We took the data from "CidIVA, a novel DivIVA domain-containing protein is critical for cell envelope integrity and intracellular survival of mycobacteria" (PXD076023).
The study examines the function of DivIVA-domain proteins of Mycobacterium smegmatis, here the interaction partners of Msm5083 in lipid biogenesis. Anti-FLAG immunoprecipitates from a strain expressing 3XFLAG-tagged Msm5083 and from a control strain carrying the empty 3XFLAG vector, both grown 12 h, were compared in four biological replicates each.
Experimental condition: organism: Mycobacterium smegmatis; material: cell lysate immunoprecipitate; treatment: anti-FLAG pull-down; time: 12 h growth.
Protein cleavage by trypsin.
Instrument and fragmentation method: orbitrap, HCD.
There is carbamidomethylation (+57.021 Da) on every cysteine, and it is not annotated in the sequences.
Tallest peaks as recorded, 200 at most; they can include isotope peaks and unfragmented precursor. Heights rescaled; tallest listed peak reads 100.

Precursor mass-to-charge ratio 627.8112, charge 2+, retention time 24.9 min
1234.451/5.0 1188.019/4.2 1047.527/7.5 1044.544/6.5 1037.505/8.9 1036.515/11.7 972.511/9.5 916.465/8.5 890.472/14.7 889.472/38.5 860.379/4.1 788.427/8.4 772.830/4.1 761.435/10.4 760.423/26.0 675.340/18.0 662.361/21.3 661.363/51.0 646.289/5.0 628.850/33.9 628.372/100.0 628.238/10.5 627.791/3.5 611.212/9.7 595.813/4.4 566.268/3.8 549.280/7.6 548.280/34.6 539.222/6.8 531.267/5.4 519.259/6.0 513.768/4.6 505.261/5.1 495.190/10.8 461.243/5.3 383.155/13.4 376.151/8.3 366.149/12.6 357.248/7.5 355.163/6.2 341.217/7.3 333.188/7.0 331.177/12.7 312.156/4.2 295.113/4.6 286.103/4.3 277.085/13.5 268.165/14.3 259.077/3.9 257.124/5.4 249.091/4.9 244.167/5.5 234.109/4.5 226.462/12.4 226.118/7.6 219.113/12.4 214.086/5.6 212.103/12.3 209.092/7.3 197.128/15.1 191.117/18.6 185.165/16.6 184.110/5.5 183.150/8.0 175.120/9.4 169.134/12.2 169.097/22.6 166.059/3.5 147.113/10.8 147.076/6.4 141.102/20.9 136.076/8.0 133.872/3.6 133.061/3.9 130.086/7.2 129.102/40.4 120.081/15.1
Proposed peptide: AFM[Oxidation]EVLSQGTR [99%]
Chemical formula: C53H87N15O18S
Theoretical neutral mass: 1253.6074 Da
Matched intensity: 34%
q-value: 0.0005
Interpreted peaks: 661.36 y6, 889.47 y8, 548.28 y5, 760.42 y7, 662.36 y6 M+1, 191.12 a2, 120.08 immonium F, 890.47 y8 M+1, 366.15 b3, 219.11 b2, 1036.52 y9, 495.19 b4, 972.51 y9-CH4SO, 175.12 y1, 376.15 int(M[Oxidation]EV), 549.28 y5 M+1, 333.19 y3, 461.24 y4, 595.81 precursor-CH4SO++